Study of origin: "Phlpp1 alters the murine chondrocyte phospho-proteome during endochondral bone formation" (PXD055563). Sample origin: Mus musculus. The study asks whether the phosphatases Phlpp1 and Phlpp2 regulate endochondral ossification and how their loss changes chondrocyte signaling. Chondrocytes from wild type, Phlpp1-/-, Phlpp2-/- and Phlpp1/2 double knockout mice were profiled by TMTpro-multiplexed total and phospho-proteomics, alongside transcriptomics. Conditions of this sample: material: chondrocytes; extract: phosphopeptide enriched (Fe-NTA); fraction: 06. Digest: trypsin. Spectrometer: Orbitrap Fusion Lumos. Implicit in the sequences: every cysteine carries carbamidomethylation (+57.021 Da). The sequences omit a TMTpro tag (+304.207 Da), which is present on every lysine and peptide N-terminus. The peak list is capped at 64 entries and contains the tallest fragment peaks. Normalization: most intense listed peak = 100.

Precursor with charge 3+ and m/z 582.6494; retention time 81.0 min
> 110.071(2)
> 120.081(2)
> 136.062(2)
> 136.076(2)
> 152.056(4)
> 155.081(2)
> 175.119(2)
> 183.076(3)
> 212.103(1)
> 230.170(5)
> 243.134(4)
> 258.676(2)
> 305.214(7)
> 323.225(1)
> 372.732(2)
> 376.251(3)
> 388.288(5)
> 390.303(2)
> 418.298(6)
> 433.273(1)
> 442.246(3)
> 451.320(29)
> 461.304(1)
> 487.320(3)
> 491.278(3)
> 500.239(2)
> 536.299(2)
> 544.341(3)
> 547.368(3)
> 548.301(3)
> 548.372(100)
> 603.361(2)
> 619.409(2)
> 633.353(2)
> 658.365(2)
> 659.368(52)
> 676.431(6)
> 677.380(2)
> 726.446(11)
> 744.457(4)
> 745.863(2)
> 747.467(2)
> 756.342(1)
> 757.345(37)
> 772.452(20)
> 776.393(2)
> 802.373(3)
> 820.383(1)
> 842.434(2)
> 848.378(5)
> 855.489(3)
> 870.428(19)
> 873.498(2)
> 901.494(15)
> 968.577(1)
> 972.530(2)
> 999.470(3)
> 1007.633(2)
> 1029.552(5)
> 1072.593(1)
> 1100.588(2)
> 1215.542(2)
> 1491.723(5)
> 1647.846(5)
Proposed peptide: LS[Phospho]GDLEAGAPK - high
Modifications: phosphorylation on S2; Molecular formula: C61[13C]14H127N14[15N]4O26P; Calculated monoisotopic mass: 1744.9258 Da; Precursor error: +0.3 ppm; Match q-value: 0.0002; Protein: Treacle protein (Tcof1, O08784); Location: 1190-1200; Organism: Mus musculus; Observed mass: 1744.926 Da; Order taken from the database: S2-D4
Peak labels:
internal LE	243.134
cleaved tag	305.214
a1	390.303
b1	418.298
y1	451.320
b2-H3PO4	487.320
b3-H3PO4	544.341
y2	548.372
y3	619.409
b4-H3PO4	659.368
y4	676.431
y5	747.467
b4	757.345
b5-H3PO4	772.452
a5	842.434
b5	870.428
b6-H3PO4	901.494
b7-H3PO4	972.530
b6	999.470
b8-H3PO4	1029.552
b9-H3PO4	1100.588